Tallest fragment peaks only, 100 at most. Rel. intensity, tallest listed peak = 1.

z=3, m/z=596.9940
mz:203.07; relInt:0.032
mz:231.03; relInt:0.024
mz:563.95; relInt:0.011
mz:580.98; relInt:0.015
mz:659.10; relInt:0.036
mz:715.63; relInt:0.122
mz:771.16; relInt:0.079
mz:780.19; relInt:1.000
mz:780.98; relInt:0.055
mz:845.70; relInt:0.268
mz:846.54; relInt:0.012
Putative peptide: VMELDTEKEIVELLK
Posterior probability: 90%
Elemental formula: C79H137N17O27S
Error: +0.6 ppm
Intensity explained: 94%
Bond coverage: 4 of 14
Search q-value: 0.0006
Protein match: Phosphoenolpyruvate-protein phosphotransferase (SAMN02745229_00590, A0A1M5TQV7)
Peaks accounted for:
659.10  y11 2+
715.63  y12 2+
780.19  y13 2+
845.70  y14 2+
231.03  b2
771.16  y13-H2O 2+
203.07  a2

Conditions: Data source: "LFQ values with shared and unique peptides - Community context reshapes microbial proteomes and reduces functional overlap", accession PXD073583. Cell pellets sonicated, proteins separated by SDS-PAGE with in-gel digestion, or S-Trap plus basic pH reversed-phase fractionation for pairwise pellets; supernatants enriched with StrataClean beads then gel. C18 nanoLC, CID data-dependent MS/MS on LTQ Orbitrap, Velos Pro or Elite. Sample details: medium: YCFA medium. Protein cleavage by trypsin. Peptides were fragmented with CID. Low-resolution MS/MS; allow 0.5 m/z on fragment masses.